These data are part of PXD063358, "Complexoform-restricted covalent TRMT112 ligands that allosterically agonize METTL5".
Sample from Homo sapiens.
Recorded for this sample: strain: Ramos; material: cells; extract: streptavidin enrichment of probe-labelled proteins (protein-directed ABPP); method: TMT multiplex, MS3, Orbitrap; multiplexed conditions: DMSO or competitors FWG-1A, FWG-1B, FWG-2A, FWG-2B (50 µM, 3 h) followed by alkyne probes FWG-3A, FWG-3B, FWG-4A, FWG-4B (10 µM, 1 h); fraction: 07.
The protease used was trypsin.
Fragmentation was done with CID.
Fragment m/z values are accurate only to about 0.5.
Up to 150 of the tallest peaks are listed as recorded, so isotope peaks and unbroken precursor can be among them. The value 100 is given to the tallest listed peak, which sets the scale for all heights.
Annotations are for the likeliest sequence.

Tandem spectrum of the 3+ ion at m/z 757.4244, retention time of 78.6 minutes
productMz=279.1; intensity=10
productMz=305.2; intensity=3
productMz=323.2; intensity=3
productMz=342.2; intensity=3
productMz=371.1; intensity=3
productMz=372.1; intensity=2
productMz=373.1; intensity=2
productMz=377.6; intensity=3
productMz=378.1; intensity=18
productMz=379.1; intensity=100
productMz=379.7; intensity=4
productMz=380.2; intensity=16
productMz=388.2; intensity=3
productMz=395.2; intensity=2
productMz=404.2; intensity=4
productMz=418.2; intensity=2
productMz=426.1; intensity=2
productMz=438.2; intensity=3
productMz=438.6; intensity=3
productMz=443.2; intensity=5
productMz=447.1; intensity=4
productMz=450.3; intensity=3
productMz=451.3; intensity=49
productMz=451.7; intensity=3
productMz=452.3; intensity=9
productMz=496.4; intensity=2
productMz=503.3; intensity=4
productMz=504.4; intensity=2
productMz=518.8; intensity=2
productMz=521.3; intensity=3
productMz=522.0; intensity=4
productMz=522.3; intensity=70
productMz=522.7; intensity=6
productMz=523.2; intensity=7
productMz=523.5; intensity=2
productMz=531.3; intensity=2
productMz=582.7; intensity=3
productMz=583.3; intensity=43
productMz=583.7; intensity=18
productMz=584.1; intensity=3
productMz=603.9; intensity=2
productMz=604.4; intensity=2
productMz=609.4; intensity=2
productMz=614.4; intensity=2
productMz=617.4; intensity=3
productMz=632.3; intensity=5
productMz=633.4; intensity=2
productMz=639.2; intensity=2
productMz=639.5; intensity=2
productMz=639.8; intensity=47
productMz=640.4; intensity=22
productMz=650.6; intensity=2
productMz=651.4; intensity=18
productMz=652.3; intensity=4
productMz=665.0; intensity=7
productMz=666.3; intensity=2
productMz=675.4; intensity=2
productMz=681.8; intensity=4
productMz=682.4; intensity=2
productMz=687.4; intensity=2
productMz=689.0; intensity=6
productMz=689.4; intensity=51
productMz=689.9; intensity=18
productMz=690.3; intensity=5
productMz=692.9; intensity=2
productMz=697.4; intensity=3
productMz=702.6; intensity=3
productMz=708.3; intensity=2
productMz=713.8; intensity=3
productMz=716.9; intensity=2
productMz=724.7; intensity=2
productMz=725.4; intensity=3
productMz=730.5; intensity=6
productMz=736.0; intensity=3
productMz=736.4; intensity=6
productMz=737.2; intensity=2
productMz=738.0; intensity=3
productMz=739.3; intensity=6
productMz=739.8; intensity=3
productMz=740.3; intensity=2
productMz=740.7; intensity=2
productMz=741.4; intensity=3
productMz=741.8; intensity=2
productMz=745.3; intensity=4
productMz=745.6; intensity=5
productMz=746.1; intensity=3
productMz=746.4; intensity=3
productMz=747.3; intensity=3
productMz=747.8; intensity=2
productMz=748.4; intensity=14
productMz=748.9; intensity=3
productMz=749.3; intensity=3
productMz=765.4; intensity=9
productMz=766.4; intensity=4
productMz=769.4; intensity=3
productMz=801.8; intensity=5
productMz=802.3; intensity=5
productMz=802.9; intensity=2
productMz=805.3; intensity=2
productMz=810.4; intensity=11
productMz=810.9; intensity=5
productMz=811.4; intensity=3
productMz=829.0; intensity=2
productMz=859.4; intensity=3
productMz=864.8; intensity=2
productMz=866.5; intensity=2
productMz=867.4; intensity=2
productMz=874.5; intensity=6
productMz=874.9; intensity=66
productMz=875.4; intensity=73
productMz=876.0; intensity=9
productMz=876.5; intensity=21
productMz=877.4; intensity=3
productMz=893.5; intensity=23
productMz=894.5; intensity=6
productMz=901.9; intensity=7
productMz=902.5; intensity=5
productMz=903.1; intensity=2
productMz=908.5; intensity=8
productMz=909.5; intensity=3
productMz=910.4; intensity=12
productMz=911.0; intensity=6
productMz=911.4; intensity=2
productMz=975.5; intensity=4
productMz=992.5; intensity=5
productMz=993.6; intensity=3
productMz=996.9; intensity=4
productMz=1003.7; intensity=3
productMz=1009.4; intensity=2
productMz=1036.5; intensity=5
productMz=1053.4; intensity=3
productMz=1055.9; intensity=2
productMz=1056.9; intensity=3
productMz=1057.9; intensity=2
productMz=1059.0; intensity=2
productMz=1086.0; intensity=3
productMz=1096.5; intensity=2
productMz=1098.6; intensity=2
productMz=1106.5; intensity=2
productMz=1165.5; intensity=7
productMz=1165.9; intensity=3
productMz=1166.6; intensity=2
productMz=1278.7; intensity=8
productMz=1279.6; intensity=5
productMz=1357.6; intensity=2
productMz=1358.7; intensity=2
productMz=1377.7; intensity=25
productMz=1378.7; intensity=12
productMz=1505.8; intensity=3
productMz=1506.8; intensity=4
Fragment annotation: 404.2: b1 | 451.3: y1 | 503.3: b2 | 522.3: y2 | 583.3: b7^2 | 617.4: b3 | 639.8: b8^2 | 651.4: y3 | 652.3: y3+i | 689.4: b9^2 | 748.4: y4-17 | 765.4: y4 | 766.4: y4+i | 810.4: b11^2 | 875.4: b12^2 | 893.5: y5 | 894.5: y5+i | 908.5: b5 | 909.5: b5+i | 910.4: b13^2 | 992.5: y6 | 993.6: y6+i | 1036.5: b6 | 1165.5: b7 | 1278.7: b8 | 1279.6: b8+i | 1377.7: b9 | 1378.7: b9+i | 1505.8: b10
Ranked matches:
1. [TMTpro]-VVNQYQELVQNEAK[TMTpro] (high, 99%)
Theoretical neutral mass: 2269.2563 Da
Share of listed intensity explained: 45%
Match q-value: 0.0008
Measured neutral mass: 2269.251 Da